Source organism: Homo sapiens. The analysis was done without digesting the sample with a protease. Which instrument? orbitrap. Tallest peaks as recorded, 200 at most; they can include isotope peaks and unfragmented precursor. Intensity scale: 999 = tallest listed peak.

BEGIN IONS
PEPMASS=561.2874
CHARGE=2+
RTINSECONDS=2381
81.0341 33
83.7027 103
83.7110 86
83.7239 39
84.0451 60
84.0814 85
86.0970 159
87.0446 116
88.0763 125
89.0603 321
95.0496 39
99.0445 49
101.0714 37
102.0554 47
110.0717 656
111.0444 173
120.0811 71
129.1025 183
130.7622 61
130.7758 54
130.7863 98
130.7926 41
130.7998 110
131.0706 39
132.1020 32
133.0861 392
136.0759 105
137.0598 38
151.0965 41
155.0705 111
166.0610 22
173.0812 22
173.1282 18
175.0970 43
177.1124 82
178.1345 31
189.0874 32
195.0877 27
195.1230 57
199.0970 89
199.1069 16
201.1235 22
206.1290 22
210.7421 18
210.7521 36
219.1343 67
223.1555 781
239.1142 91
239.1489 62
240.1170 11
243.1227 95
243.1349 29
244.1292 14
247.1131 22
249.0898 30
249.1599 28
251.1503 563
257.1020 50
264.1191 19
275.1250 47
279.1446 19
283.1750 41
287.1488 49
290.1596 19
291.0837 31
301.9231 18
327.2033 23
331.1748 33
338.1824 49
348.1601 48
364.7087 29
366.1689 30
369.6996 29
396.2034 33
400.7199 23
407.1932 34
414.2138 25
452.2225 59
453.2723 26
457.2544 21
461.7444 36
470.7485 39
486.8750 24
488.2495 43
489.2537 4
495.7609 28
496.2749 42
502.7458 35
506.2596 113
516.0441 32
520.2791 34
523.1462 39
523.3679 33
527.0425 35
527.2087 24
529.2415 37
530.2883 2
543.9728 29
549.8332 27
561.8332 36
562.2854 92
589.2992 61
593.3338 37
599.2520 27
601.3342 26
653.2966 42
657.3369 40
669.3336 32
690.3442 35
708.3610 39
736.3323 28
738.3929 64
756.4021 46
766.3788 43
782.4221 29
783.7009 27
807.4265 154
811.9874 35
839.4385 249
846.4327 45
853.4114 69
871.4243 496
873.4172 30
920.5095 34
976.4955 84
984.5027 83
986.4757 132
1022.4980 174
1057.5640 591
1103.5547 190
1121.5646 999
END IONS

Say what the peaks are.
y2 (219.1343) | y3 (366.1689) | y5 (593.3338) | y6 (708.3610) | y7 (871.4243) | y8 (984.5027) | b2 (251.1503) | b3 (414.2138) | b4 (529.2415) | b5 (657.3369) | b6 (756.4021) | b7^2 (452.2225) | b8^2 (502.7458) | y2-H2O (201.1235) | y3-H2O (348.1601) | y6-H2O (690.3442) | y7-CH4SO (807.4265) | y7-H2O (853.4114) | y8-CH4SO (920.5095) | b3-H2O (396.2034) | b6-H2O (738.3929) | b6-H2O^2 (369.6996) | b7-CH4SO (839.4385) | b8-H2O (986.4757) | a2 (223.1555) | precursor (1121.5646) | YDK internal (407.1932) | YDKV internal (506.2596) | IYDK internal (520.2791) | imm(K-NH3) (84.0814) | imm(L/I) (86.0970) | imm(H) (110.0717) | imm(Y) (136.0759)

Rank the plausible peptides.
HIYDKVM(ox)TV (confident, 99%)

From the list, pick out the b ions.
b2, b3, b4, b5, b6, b7 and b8.